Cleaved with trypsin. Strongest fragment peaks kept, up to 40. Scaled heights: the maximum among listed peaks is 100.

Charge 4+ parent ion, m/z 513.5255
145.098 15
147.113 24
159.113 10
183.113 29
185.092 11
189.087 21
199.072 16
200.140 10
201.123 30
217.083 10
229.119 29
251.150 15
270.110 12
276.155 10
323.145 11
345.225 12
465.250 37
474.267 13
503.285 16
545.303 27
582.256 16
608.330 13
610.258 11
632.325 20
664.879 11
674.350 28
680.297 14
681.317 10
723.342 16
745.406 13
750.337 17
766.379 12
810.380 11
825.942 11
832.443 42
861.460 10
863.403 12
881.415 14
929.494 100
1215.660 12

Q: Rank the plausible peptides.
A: IDTANAHLSAKPSIENLEK
Match probability: 0.99
Alternative assignments: nothing close

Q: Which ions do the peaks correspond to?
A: y1 = 147.113, internal PS = 185.092, internal DT-28 = 189.087, internal DT-18 = 199.072, internal AK = 200.140, a2 = 201.123, internal DT = 217.083, b2 = 229.119, internal HL = 251.150, y2 = 276.155, internal NAH = 323.145, y8^2 = 465.250, y4 = 503.285, y11^2 = 608.330, y5 = 632.325, y12^2 = 664.879, b7 = 723.342, y6 = 745.406, y15^2 = 825.942, y7 = 832.443, y16^2 = 861.460, y8 = 929.494, y11 = 1215.660